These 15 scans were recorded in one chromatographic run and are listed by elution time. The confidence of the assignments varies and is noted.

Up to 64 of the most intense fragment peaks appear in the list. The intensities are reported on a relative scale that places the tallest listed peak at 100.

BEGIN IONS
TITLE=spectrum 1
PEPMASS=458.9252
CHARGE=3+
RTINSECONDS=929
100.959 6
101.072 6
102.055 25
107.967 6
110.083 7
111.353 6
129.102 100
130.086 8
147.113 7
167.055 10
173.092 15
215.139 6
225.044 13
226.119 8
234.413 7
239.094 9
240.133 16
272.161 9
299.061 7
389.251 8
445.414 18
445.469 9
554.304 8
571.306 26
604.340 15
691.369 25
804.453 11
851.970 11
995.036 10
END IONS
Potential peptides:
1) AEKEIISSQNKK - 90%
Modifications: none; Chemical formula: C58H103N17O21; Theoretical neutral mass: 1373.7514 Da
Peaks accounted for: imm Q (101.072); imm E (102.055); y1-H2O+ (129.102); y1-NH3+ (130.086); y1+ (147.113); a2+ (173.092); y3+ (389.251); b5+ (571.306); y5+ (604.340); y6+ (691.369); y7+ (804.453)

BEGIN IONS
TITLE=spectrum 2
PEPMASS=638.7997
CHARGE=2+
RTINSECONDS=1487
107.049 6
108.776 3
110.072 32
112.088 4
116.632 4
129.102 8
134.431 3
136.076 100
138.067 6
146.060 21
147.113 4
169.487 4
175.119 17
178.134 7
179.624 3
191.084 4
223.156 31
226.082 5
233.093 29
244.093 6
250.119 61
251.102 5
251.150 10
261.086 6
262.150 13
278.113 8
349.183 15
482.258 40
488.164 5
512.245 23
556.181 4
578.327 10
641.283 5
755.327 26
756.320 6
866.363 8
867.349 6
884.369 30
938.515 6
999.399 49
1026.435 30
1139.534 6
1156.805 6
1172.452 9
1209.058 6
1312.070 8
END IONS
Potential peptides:
1) HIFGTSSEQDR - 90%
Modifications: none; Chemical formula: C53H81N17O20; Theoretical neutral mass: 1275.5844 Da
Peaks accounted for: imm H (110.072); imm R-NH3 (112.088); y1+ (175.119); a2+ (223.156); b2+ (251.150); y9+ (1026.435); y10+ (1139.534)
Probable second peptide in the scan: NYDENEYSSR (2+), giving y2+ (262.150); b2+ (278.113); y3+ (349.183); y4+ (512.245); y6+ (755.327); y7+ (884.369); y8+ (999.399)

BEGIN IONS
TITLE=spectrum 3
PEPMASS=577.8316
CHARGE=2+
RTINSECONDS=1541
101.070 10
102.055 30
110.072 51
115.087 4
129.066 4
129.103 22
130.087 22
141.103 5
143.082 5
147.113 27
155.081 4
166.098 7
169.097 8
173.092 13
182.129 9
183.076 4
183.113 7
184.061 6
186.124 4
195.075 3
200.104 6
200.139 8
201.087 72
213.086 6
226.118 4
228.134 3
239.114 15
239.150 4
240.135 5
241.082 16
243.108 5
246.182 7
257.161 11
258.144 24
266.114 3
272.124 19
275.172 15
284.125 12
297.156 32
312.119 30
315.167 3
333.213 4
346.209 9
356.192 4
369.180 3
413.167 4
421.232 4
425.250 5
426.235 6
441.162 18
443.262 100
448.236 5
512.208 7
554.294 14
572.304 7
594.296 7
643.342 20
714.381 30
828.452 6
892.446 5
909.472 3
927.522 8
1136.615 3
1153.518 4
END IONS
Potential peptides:
1) QVVVDRPDVK - 90%
Modifications: none; Chemical formula: C50H87N15O16; Theoretical neutral mass: 1153.6455 Da
Peaks accounted for: a1+ (101.070); y1-H2O+ (129.103); y1-NH3+ (130.087); y1+ (147.113); a2+ (200.139); b2+ (228.134); y2+ (246.182); y6-H2O++ (356.192); y7+ (828.452); b8-NH3+ (892.446); b8+ (909.472); y8+ (927.522)

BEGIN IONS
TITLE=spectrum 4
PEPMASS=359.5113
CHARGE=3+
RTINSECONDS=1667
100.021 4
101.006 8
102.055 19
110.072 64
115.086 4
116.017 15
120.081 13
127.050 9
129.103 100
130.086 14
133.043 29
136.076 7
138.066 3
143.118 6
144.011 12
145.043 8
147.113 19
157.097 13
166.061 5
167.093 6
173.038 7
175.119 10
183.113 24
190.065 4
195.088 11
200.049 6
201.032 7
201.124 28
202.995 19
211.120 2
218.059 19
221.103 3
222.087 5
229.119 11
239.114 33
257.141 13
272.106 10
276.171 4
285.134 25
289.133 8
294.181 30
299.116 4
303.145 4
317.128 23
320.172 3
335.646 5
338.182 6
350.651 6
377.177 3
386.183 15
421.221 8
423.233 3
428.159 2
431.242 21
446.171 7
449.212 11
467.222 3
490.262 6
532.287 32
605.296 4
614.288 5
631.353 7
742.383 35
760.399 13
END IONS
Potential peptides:
1) C(cam)GVEVTHFK - 99%
Modifications: carbamidomethylation on C1; Chemical formula: C47H73N13O14S; Theoretical neutral mass: 1075.5121 Da
Peaks accounted for: imm E (102.055); imm H (110.072); imm F (120.081); y1-H2O+ (129.103); y1-NH3+ (130.086); a1+ (133.043); y1+ (147.113); internal GV (157.097); internal VT-H2O (183.113); a2+ (190.065); b2-H2O+ (200.049); internal VT (201.124); internal TH-CO (211.120); b2+ (218.059); internal TH-H2O (221.103); internal VE (229.119); internal TH (239.114); internal HF-CO (257.141); y2-H2O+ (276.171); internal HF (285.134); a3+ (289.133); y2+ (294.181); b3-H2O+ (299.116); b3+ (317.128); internal VTH-H2O (320.172); internal VTH (338.182); internal THF (386.183); b4-H2O+ (428.159); y3+ (431.242); b4+ (446.171); internal EVTH (467.222); y4+ (532.287); y5+ (631.353); y6-H2O+ (742.383); y6+ (760.399)

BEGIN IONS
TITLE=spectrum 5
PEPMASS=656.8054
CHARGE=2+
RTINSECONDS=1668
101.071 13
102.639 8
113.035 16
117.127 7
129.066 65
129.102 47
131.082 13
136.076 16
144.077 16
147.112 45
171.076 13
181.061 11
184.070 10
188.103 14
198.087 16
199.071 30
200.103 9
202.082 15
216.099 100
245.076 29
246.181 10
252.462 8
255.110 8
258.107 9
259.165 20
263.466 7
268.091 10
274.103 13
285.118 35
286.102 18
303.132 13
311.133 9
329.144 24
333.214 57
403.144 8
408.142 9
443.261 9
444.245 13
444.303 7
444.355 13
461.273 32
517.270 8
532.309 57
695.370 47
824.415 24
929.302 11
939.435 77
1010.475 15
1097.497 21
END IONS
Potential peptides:
1) TNSADEYAQSVK - 99%
Modifications: none; Chemical formula: C54H85N15O23; Theoretical neutral mass: 1311.5943 Da
Peaks accounted for: imm Q (101.071); y1-H2O+ (129.102); imm Y (136.076); y1+ (147.112); internal NS-H2O (184.070); a2+ (188.103); b2-H2O+ (198.087); b2-NH3+ (199.071); internal AQ (200.103); internal NS (202.082); b2+ (216.099); internal DE (245.076); y2+ (246.181); internal SAD (274.103); b3-H2O+ (285.118); b3-NH3+ (286.102); b3+ (303.132); y3+ (333.214); internal SADE (403.144); internal DEY (408.142); y4-H2O+ (443.261); y4-NH3+ (444.245); y4+ (461.273); y5+ (532.309); y6+ (695.370); y7+ (824.415); y8+ (939.435); y9+ (1010.475); y10+ (1097.497)

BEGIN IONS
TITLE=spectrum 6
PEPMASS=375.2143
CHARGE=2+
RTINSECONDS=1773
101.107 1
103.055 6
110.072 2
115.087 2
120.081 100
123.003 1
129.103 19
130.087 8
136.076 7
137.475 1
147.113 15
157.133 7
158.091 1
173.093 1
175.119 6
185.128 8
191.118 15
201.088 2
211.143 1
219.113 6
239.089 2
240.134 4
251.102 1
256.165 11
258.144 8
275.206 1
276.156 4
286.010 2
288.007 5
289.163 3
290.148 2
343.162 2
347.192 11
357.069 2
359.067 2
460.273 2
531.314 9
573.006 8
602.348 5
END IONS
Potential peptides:
1) FAALAEK - 99%
Modifications: none; Chemical formula: C35H56N8O10; Theoretical neutral mass: 748.4119 Da
Peaks accounted for: imm K (101.107); imm F (120.081); y1-H2O+ (129.103); y1-NH3+ (130.087); y1+ (147.113); internal AL-CO (157.133); internal AE-CO (173.093); internal AL (185.128); a2+ (191.118); internal AE (201.088); b2+ (219.113); internal AAL (256.165); y2-H2O+ (258.144); y2+ (276.156); b3+ (290.148); y3+ (347.192); y4+ (460.273); y5+ (531.314); y6+ (602.348)

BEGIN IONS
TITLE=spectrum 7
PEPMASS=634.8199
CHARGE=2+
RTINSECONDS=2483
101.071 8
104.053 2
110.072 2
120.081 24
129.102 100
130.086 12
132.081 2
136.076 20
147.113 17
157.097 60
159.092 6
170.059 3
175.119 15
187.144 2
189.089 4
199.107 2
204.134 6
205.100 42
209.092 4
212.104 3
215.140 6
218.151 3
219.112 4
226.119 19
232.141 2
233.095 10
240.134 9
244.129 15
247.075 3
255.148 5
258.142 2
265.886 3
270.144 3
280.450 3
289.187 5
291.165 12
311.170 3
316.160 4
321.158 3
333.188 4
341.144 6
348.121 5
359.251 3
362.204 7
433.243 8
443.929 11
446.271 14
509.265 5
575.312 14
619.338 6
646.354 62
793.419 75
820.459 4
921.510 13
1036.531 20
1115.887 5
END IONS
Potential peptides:
1) TMDKFAELTGR - 99%
Modifications: none; Chemical formula: C54H89N15O18S; Theoretical neutral mass: 1267.6231 Da
Peaks accounted for: imm M (104.053); imm F (120.081); y1+ (175.119); internal LT-CO (187.144); a2+ (205.100); internal LT (215.140); internal FA (219.112); y2+ (232.141); b2+ (233.095); internal DK (244.129); internal MD (247.075); y3-NH3+ (316.160); y3+ (333.188); b3+ (348.121); y4+ (446.271); y5+ (575.312); y6+ (646.354); y7+ (793.419); y8+ (921.510); y9+ (1036.531)

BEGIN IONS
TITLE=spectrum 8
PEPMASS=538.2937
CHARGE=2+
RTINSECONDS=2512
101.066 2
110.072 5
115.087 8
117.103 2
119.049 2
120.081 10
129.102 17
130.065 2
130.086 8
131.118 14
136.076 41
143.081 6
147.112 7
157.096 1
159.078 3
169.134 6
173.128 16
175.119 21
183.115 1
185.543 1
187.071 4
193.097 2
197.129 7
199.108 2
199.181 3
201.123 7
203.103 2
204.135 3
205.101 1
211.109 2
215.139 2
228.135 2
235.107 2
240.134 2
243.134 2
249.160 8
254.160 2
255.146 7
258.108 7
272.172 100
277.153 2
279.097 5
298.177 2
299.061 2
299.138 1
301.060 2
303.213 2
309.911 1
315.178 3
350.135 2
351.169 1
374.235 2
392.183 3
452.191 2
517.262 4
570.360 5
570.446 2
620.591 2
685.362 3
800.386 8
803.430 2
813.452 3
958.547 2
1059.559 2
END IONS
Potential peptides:
1) AADFTPVLNK - 90%
Modifications: none; Chemical formula: C49H78N12O15; Theoretical neutral mass: 1074.5710 Da
Peaks accounted for: a2+ (115.087); imm F (120.081); y1-H2O+ (129.102); y1-NH3+ (130.086); b2+ (143.081); y1+ (147.112); b3+ (258.108); y3+ (374.235); y5+ (570.360)

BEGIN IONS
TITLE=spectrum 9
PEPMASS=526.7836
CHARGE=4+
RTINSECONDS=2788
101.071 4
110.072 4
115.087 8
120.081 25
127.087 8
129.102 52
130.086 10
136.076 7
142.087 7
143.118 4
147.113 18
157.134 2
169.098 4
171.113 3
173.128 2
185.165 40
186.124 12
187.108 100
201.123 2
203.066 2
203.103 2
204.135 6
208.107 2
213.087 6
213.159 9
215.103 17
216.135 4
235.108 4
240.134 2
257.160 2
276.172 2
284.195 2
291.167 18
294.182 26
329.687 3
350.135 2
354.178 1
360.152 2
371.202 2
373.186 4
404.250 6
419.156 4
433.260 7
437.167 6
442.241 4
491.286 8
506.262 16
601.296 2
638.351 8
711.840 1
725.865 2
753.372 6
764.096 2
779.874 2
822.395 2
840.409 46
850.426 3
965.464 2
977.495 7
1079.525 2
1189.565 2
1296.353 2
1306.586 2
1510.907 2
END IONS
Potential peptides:
1) LVAAGKNPFQLDSKEPDFK - 90%
Modifications: none; Chemical formula: C96H150N24O29; Theoretical neutral mass: 2103.1001 Da
Peaks accounted for: imm Q (101.071); imm F (120.081); y1-H2O+ (129.102); y1-NH3+ (130.086); y1+ (147.113); a2+ (185.165); b2+ (213.159); internal AGK (257.160); y2-H2O+ (276.172); b3+ (284.195); y2+ (294.182); internal AGKN (371.202); internal PFQ (373.186); y4+ (506.262); internal PFQLD (601.296); y12++ (725.865); y7+ (850.426); y8+ (965.464); y10-NH3+ (1189.565)
Probable second peptide in the scan: DVSDFSLSGK (2+), giving y2+ (204.135); b2+ (215.103); y3+ (291.167); y4+ (404.250); y5+ (491.286); y6+ (638.351); y8+ (840.409)

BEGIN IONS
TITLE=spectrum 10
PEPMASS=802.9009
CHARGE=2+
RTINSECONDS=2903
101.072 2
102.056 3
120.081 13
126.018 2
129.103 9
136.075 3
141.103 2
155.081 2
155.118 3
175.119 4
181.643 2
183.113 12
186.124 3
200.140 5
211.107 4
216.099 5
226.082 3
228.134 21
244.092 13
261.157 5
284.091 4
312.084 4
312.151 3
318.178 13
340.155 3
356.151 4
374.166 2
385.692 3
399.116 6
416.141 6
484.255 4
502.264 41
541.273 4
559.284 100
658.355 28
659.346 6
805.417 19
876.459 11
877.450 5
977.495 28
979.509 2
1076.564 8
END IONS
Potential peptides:
1) INEGDVTAFVGPSGGGK - 99%
Modifications: none; Chemical formula: C69H109N19O25; Theoretical neutral mass: 1603.7842 Da
Peaks accounted for: imm E (102.056); imm F (120.081); y1-H2O+ (129.103); internal GP (155.081); y2-H2O+ (186.124); a2+ (200.140); b2-NH3+ (211.107); internal NE-CO (216.099); internal NE-H2O (226.082); b2+ (228.134); internal NE (244.092); y3+ (261.157); y4+ (318.178); b3-NH3+ (340.155); internal NEGD (416.141); y6-H2O+ (484.255); y6+ (502.264); y7-H2O+ (541.273); y7+ (559.284); y8+ (658.355); y9+ (805.417); y10+ (876.459); y11+ (977.495); y12+ (1076.564)

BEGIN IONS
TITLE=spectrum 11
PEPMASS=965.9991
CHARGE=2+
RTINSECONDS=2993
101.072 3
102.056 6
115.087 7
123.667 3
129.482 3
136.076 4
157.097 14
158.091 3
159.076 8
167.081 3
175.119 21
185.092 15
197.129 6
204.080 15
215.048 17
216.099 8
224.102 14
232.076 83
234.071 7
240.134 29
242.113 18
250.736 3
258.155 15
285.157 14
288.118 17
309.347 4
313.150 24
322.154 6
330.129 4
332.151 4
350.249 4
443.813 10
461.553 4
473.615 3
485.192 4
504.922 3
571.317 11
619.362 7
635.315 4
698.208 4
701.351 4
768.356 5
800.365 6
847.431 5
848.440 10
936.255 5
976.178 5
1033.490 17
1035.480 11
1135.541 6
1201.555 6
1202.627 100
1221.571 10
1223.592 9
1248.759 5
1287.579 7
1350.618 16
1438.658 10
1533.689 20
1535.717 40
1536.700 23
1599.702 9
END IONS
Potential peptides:
1) TGEISQLPQEQTPYAIR - 90%
Modifications: none; Chemical formula: C84H135N23O29; Theoretical neutral mass: 1929.9796 Da
Peaks accounted for: imm Q (101.072); imm E (102.056); imm Y (136.076); y1-NH3+ (158.091); b2+ (159.076); y1+ (175.119); b3+ (288.118); y5+ (619.362); y10+ (1202.627)

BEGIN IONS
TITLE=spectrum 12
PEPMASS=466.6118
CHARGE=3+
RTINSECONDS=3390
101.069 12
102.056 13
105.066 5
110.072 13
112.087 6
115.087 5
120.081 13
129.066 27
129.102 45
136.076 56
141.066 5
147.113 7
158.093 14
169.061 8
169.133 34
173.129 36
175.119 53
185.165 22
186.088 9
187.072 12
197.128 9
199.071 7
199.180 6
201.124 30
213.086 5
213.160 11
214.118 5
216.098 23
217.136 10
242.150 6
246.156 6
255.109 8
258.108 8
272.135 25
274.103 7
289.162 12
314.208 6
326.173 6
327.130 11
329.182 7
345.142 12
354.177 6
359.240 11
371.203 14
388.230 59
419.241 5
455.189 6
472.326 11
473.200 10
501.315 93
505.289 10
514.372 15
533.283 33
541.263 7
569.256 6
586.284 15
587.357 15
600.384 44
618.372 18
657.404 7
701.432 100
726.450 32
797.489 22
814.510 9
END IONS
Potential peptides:
1) LMDLKAPDIIIR - 90%
Modifications: none; Chemical formula: C63H112N16O17S; Theoretical neutral mass: 1396.8112 Da
Peaks accounted for: imm R-NH3 (112.087); y1-NH3+ (158.093); y1+ (175.119); a2+ (217.136); y4+ (514.372); y6+ (726.450); y7+ (797.489)
Probable second peptide in the scan: AGESQLITVIVNR (3+), giving b2+ (129.066); b3+ (258.108); y2+ (289.162); b4+ (345.142); y3+ (388.230); b5+ (473.200); y4+ (501.315); b6+ (586.284); y5+ (600.384); y6+ (701.432); y7+ (814.510)

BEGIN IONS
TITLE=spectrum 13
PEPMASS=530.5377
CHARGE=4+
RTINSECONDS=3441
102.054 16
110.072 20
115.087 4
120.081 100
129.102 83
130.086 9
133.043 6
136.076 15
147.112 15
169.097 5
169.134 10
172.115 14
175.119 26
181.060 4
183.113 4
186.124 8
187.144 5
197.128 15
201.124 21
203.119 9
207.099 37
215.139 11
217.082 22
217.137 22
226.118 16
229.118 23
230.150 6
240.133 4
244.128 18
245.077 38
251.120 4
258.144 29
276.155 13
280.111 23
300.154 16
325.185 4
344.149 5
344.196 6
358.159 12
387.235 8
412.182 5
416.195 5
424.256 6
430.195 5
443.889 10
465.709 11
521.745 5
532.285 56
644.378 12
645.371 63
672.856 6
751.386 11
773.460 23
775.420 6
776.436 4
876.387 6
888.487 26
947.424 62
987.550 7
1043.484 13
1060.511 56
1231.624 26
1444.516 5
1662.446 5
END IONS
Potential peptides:
1) TKAPVFMIDEVDKIGNSVR - 99%
Modifications: none; Chemical formula: C93H155N25O29S; Theoretical neutral mass: 2118.1143 Da
Peaks accounted for: imm E (102.054); imm F (120.081); y1+ (175.119); b2+ (230.150); y3-NH3+ (344.196); internal IDE (358.159); y7++ (387.235); y5+ (532.285); b6+ (644.378); y6+ (645.371); y12++ (672.856); y7+ (773.460); b7+ (775.420); b8+ (888.487); y9+ (987.550); b11+ (1231.624)

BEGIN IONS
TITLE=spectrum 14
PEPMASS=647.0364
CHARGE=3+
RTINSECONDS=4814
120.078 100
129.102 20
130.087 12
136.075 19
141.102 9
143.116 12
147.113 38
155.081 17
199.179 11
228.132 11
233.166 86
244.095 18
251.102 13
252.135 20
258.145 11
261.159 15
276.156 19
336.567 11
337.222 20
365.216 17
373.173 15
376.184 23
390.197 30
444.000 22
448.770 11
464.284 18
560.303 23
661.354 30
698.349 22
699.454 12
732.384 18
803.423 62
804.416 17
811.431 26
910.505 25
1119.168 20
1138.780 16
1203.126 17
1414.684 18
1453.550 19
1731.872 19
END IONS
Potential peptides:
1) LFDAPPGIVLLAATGLNEK - 99%
Modifications: none; Chemical formula: C90H147N21O26; Theoretical neutral mass: 1938.0826 Da
Peaks accounted for: imm F (120.078); y1-H2O+ (129.102); y1-NH3+ (130.087); y1+ (147.113); internal PG (155.081); internal LN (228.132); a2+ (233.166); internal PPG (252.135); y2-H2O+ (258.145); b2+ (261.159); y2+ (276.156); internal PPGI (365.216); y3-NH3+ (373.173); b3+ (376.184); y3+ (390.197); internal PPGIV (464.284); y5+ (560.303); y6+ (661.354); b7+ (698.349); y7+ (732.384); y8+ (803.423); b8+ (811.431); b9+ (910.505)

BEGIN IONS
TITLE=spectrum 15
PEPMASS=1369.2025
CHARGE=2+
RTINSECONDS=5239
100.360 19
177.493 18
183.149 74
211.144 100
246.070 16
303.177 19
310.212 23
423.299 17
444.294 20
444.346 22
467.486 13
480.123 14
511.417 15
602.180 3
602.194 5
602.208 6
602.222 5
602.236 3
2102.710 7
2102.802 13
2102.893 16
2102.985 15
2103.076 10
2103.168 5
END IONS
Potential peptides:
1) VLIPIVPGSFGEYDLQDAFMLEGAR - 60%
2) anything else - 40%
Peaks accounted for: y3+ (303.177); b4+ (423.299); y19+ (2102.985)

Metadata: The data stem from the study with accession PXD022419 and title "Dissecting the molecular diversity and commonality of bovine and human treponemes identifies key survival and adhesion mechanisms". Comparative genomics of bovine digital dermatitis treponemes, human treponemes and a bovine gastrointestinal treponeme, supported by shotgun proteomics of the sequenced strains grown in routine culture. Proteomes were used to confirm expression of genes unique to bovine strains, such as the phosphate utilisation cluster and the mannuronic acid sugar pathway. Conditions of this sample: material: cell pellet. Proteins were subjected to digestion with trypsin. The data come from Q Exactive.